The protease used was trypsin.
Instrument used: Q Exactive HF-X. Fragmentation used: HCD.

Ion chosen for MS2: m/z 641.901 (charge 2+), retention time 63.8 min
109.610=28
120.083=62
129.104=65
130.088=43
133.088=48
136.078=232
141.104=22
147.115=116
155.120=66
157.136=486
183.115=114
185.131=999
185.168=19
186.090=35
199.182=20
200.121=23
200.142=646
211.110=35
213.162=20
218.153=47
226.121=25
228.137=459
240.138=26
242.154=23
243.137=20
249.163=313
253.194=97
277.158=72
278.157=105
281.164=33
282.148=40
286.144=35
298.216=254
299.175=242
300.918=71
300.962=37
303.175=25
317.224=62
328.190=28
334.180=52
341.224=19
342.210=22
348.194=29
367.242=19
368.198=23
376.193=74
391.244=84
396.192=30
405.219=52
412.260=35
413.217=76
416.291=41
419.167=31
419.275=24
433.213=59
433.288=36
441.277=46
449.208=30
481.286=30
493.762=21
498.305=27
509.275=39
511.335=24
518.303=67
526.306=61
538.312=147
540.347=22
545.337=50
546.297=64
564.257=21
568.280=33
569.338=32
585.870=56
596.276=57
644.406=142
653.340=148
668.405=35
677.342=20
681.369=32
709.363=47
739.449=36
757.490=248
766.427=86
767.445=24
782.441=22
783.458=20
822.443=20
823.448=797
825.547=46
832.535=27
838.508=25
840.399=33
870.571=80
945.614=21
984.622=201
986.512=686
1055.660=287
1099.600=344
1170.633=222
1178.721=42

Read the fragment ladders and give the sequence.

In neutral form, the 2+ precursor at m/z 641.901 has a mass of 1281.787 Da.

y series, read from the C-terminus, starting from water plus a proton (19.018):
y1 147.115: +128.097 = K
y2 218.153: +71.038 = A
y3 317.224: +99.071 = V
y4 416.291: +99.067 = V
y5 545.337: +129.046 = E
y6 644.406: +99.069 = V
y7 757.490: +113.084 = L/I
y8 870.571: +113.081 = L/I
y9 984.622: +114.051 = N
y10 1055.660: +71.038 = A
From the last y ion to the intact peptide (MH+): 227.13 = possibly A + R, or L/I + N, or Q + V

The b-ion series, read from the N-terminus, with a start of 1.007 (one proton):
b2 228.137: +227.130 = possibly A + R, or L/I + N, or Q + V
b3 299.175: +71.038 = A
b4 413.217: +114.042 = N
b5 526.306: +113.089 = L/I

Sequence with mass gaps: <gap 227.130>ANLLVEVVAK. L stands for leucine or isoleucine, which have the same mass.

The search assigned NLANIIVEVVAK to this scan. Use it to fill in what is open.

NL accounts for the 227.130 gap (calc. 227.127).
The whole peptide comes to 1281.766 Da, against 1281.787 measured.

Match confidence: very strong
Ions assigned: 147.115 [y1]; 218.153 [y2]; 317.224 [y3]; 416.291 [y4]; 545.337 [y5]; 644.406 [y6]; 757.490 [y7]; 870.571 [y8]; 984.622 [y9]; 1055.660 [y10]; 228.137 [b2]; 299.175 [b3]; 413.217 [b4]; 526.306 [b5]; 129.104 [y1-H2O]; 130.088 [y1-NH3]; 211.110 [b2-NH3]; 281.164 [b3-H2O]; 282.148 [b3-NH3]; 396.192 [b4-NH3]; 509.275 [b5-NH3]; 200.142 [a2]; 328.190 [int VEV]; 341.224 [int NII]; 412.260 [int LANI]; 441.277 [int IVEV]